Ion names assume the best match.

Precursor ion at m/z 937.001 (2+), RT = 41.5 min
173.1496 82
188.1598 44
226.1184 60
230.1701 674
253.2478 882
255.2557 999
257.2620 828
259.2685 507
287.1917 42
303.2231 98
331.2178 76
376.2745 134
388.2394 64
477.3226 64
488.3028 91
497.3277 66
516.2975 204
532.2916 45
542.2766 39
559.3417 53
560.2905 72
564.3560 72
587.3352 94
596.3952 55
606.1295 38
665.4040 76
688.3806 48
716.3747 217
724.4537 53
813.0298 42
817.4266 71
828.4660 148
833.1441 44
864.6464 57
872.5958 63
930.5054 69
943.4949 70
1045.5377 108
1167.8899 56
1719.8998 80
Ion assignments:
230.17 → cleaved tag
303.22 → a1
331.22 → b1
376.27 → y1
388.24 → b2
477.32 → y2
488.30 → a3
516.30 → b3
559.34 → a4
564.36 → y3
587.34 → b4
665.40 → y4
688.38 → a5
716.37 → b5
817.43 → b6
828.47 → y5
930.51 → b7
943.49 → y6
1045.54 → b8
ID: (+229.16)-TGQAETLDYTSTK(+229.16)
Match confidence: 99%
Modifications: a TMT 6/10/11-plex tag on the N-terminus and a TMT 6/10/11-plex tag on K13 | Monoisotopic mass: 1871.9882 Da | Matched intensity: 37% | Source protein: NADPH-dependent aldehyde reductase 1 (KIW84_040221, A0A9D4X4R2) | Order not fixed by the main ion series: none

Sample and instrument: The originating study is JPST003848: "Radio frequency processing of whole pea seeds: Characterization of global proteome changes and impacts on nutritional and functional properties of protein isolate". Source species: Lathyrus oleraceus subsp. oleraceus. Recorded for this sample: material: seed protein isolate. The protease here was trypsin. Run on Q Exactive.